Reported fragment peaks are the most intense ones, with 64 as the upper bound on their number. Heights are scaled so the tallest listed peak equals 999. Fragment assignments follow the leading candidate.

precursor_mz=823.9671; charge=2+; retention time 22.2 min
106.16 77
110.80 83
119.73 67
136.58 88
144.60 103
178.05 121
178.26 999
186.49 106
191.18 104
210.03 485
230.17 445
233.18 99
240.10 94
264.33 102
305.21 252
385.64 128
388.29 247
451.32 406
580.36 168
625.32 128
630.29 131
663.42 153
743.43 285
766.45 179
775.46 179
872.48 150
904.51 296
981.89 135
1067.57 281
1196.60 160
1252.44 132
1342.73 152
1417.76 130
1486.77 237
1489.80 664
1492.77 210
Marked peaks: 451.32 (y1 +K[+304.2071]), 580.36 (y2 +E), 743.43 (y3 +Y), 766.45 (y7²⁺), 775.46 (b4), 904.51 (b5 +E), 1067.57 (b6 +Y), 305.21 (whole tag)
Likeliest peptide: DVQK[+304.2071]EYEK[+304.2071] (prob. 99%)
PTMs: a TMTpro tag on K4 and a TMTpro tag on K8; Formula: C61[13C]14H121N13[15N]4O23; Protein match: Sarcolemmal membrane-associated protein (Slmap, Q3URD3); Precursor neutral mass: 1645.920 Da; Order not shown by the fragments: V2-K4

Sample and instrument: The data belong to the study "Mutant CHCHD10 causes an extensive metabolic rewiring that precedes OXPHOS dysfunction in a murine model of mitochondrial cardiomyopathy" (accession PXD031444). Sample origin: Mus musculus. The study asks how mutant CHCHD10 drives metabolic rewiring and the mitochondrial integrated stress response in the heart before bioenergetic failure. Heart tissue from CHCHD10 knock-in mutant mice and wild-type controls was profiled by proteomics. Recorded for this sample: material: heart. The digest was prepared with trypsin. The mass spectrometer used was Orbitrap Fusion Lumos, with HCD as the fragmentation method.